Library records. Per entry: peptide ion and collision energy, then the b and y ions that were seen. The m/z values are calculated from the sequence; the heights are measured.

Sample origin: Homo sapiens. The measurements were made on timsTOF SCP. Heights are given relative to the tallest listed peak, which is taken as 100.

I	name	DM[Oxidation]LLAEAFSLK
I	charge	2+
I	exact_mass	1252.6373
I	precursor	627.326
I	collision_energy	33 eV
MZ  rel_int  Annotation
263.070  67.6  b2
376.154  100.0  b3
489.238  37.0  b4
560.275  62.1  b5
694.377  56.5  y6
765.414  57.4  y7
878.498  10.2  y8
991.582  11.1  y9

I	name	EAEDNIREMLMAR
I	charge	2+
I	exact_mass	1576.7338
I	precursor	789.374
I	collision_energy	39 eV
MZ  rel_int  Annotation
246.156  50.7  y2
377.197  64.4  y3
490.281  97.3  y4
621.321  95.9  y5
750.364  100.0  y6
1201.552  89.1  b10

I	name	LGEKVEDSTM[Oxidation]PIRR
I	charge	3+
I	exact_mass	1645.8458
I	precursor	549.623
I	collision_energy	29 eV
MZ  rel_int  Annotation
395.224  69.6  y6(2+)
438.740  92.0  y7(2+)
496.253  55.1  y8(2+)
527.319  79.0  b5
541.357  54.3  y4
560.774  100.0  y9(2+)
610.309  74.7  y10(2+)
656.361  39.8  b6
674.356  80.4  y11(2+)
688.392  27.5  y5
738.877  79.7  y12(2+)
767.388  95.7  y13(2+)
771.388  41.3  b7
858.420  39.8  b8

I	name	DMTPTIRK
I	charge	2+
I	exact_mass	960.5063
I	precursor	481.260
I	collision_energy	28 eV
MZ  rel_int  Annotation
247.075  32.2  b2
303.214  19.6  y2
348.122  6.1  b3
517.346  52.1  y4
546.223  24.9  b5
614.398  100.0  y5
659.307  22.8  b6
715.446  33.4  y6